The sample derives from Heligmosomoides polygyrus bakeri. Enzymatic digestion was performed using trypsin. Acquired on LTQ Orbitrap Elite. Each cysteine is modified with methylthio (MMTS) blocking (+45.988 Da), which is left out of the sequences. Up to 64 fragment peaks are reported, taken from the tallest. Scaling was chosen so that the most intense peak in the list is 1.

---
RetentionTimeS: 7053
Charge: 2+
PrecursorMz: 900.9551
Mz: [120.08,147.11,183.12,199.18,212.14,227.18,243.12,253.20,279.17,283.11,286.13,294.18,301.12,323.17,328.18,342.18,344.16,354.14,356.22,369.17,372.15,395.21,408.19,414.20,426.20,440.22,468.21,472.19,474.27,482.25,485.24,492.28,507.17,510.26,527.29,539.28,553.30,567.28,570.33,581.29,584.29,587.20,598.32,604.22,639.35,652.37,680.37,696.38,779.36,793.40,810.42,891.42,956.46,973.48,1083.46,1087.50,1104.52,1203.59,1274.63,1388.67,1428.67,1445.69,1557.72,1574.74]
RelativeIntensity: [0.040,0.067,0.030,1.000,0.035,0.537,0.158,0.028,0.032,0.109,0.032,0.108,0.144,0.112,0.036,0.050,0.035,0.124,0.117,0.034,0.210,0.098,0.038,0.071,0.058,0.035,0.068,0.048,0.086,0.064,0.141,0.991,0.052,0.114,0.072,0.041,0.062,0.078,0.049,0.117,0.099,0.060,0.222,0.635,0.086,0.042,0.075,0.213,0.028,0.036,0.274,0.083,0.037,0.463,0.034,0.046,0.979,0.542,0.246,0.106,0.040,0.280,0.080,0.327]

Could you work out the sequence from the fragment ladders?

Precursor m/z = 900.9551, charge = 2+, neutral mass = 1799.896 Da.

y series read C-terminus first; origin at water plus a proton (19.018):
y2 294.18: +275.16 = a gap (could be F + K, in either order)
y4 492.28: +198.10 = a gap (could be P + T, in either order)
y5 639.35: +147.07 = F
y6 696.38: +57.03 = G
y7 810.42: +114.04 = N
y8 973.48: +163.06 = Y
y9 1104.52: +131.04 = M
y10 1203.59: +99.07 = V
y11 1274.63: +71.04 = A
y12 1388.67: +114.04 = N
y13 1445.69: +57.02 = G
y14 1574.74: +129.05 = E
The last y ion falls 226.16 short of MH+, which corresponds to a mass that would fit L/I + L/I

b-ion series, N-terminus onward, starting at 1.007 (a proton):
b2 227.18: +226.17 = a mass that would fit L/I + L/I
b3 356.22: +129.04 = E
b5 527.29: +171.07 = a gap (could be G + N, in either order)
b6 598.32: +71.03 = A

Together the steps give [226.17]EGNAVMYNGF[198.10][275.16], with each open stretch written as its mass.

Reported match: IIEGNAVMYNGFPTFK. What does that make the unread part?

226.17 = II (calculated 226.168)
198.10 = PT (calculated 198.100)
275.16 = FK (calculated 275.163)
The whole peptide comes to 1799.892 Da, against 1799.896 measured.

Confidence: firm
Marked peaks:
120.08  immonium F
199.18  a2
227.18  b2
294.18  y2
301.12  internal EGN
342.18  internal GNAV
356.22  b3
372.15  internal EGNA
474.27  y4-H2O
492.28  y4
510.26  b5-NH3
527.29  b5
570.33  a6
581.29  b6-NH3
598.32  b6
639.35  y5
680.37  b7-NH3
696.38  y6
779.36  y14-NH3^2
793.40  y7-NH3
810.42  y7
956.46  y8-NH3
973.48  y8
1087.50  y9-NH3
1104.52  y9
1203.59  y10
1274.63  y11
1388.67  y12
1428.67  y13-NH3
1445.69  y13
1557.72  y14-NH3
1574.74  y14